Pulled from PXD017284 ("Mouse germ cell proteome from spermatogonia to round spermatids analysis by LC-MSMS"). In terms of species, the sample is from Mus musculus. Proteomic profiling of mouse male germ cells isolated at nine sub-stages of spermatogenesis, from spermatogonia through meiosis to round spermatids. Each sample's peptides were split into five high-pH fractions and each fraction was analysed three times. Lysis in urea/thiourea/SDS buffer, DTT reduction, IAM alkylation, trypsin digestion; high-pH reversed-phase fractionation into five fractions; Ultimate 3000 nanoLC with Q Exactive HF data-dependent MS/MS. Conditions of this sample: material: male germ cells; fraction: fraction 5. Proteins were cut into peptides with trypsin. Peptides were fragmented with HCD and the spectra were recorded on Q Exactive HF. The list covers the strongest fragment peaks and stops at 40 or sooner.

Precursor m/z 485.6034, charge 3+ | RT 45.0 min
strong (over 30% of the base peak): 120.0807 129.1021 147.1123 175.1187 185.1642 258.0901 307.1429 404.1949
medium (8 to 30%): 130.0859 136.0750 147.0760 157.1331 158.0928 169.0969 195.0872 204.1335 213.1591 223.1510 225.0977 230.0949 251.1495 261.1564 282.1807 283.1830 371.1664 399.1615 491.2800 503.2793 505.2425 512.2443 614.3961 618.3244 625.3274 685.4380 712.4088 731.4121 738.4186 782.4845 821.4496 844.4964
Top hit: VLSSSHLLLTPC[+57.0215]K (confidence 0.99)
Mods: carbamidomethylation on C12
Formula: C64H111N17O19S
Precursor mass error: -5.4 ppm
Share of listed intensity explained: 59%
Bonds covered: 9 of 12
Source protein: Protein misato homolog 1 (Msto1, Q2YDW2)
Residues: 447-459
Species: Mus musculus
Stretches of unproven order: V1-L2
Ion assignments:
- 147.11: y1
- 307.14: y2
- 404.19: y3
- 505.24: y4
- 618.32: y5
- 731.41: y6
- 844.50: y7
- 491.28: y8^2
- 213.16: b2
- 129.10: y1-18
- 130.09: y1-17
- 282.18: b3-18
- 185.16: a2
- 225.10: SH internal
- 230.09: PC[+57.0215]-28 internal
- 251.15: HL internal
- 258.09: PC[+57.0215] internal
- 399.16: SSSH internal